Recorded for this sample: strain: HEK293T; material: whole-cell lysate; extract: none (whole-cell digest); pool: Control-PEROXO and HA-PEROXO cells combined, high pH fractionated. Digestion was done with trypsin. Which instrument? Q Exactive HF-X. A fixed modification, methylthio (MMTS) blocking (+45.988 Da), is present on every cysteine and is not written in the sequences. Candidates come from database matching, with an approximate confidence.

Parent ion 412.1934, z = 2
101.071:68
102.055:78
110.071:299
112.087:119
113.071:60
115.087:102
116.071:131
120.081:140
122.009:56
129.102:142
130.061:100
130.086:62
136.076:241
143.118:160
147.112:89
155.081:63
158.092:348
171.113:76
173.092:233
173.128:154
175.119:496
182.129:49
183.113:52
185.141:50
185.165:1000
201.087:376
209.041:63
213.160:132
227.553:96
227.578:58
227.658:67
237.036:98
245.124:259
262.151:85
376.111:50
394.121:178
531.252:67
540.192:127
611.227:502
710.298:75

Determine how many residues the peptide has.
Number of residues: 7.

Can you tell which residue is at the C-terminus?
R, that is, arginine.

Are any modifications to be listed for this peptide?
No reportable modification.

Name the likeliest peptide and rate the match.
LVAECSR
Estimated confidence: 98%
Other candidates: n/a

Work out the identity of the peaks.
185.165 [a2] | 611.227 [y5] | 175.119 [y1] | 201.087 [int AE] | 158.092 [y1-NH3] | 245.124 [y2-NH3] | 173.092 [int AE-CO] | 394.121 [y3-NH3] | 143.118 [int VA-CO] | 213.160 [b2] | 540.192 [y4] | 112.087 [immonium R-NH3] | 237.036 [int CS] | 262.151 [y2] | 102.055 [immonium E] | 171.113 [int VA] | 710.298 [y6] | 209.041 [int CS-CO]

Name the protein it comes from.
Queuine tRNA-ribosyltransferase catalytic subunit 1 (QTRT1, Q9BXR0), residues 19 to 25.

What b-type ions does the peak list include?
b2.

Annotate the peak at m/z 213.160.
The peak at m/z 213.160 belongs to b2, i.e. the first 2 residues (LV), charge 1+.

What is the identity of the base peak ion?
m/z 185.165 corresponds to a2, i.e. the first 2 residues (LV), charge 1+, minus CO.